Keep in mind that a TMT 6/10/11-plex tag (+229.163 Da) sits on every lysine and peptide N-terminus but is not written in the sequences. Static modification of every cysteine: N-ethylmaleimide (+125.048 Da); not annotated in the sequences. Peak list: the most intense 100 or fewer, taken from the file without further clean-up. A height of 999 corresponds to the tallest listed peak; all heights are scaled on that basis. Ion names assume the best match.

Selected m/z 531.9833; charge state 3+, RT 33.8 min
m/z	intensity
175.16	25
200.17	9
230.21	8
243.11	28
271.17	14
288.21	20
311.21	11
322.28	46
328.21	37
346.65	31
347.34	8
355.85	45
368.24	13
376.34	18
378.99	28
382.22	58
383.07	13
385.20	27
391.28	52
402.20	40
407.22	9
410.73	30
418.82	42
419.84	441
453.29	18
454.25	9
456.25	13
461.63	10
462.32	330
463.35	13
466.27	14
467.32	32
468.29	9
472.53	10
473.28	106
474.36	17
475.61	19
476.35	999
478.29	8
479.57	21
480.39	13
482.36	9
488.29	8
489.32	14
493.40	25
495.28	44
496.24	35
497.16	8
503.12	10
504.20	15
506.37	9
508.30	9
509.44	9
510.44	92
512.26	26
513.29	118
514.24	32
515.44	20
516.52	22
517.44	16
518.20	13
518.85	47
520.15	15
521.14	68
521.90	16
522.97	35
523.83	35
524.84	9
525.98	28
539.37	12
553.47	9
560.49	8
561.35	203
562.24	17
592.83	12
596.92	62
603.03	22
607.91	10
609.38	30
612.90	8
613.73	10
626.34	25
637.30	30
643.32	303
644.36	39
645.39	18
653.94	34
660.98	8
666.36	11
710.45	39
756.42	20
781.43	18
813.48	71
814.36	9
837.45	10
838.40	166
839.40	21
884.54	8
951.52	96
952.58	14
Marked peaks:
y1 175.16
y6^2 322.28
y3-17 385.20
b5^2 391.28
y3 402.20
b6^2 419.84
b2-18 462.32
b2-18+i 463.35
y4 473.28
y4+i 474.36
b7^2 476.35
y10^2 493.40
y5-18 512.26
y5-17 513.29
y5-17+i 514.24
b9^2 561.35
b10^2 596.92
b3 609.38
y6-17 626.34
y6 643.32
y6+i 644.36
b11^2 653.94
y8 813.48
y8+i 814.36
b6 838.40
b6+i 839.40
b7 951.52
b7+i 952.58
Peptide: HLETAGILGANIR
Conf.: 0.99
Mods: only the fixed ones; Elemental formula: C67[13C]4H121N20[15N]O20; Calculated monoisotopic mass: 1592.9201 Da; Share of listed intensity explained: 70%; Protein: Hydroxyacid-oxoacid transhydrogenase, mitochondrial (Adhfe1, Q8R0N6); Residues: 378-390; Species: Mus musculus; Order not shown by the fragments: H1-E3, T4-A5, L8-G9

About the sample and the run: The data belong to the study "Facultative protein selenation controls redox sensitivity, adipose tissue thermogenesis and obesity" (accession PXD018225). The analysed material came from Mus musculus. Enzymatic digestion was performed using trypsin. The measurements used LTQ Orbitrap Velos as the mass spectrometer and CID for fragmentation. Expect fragment mass errors of up to 0.5 m/z.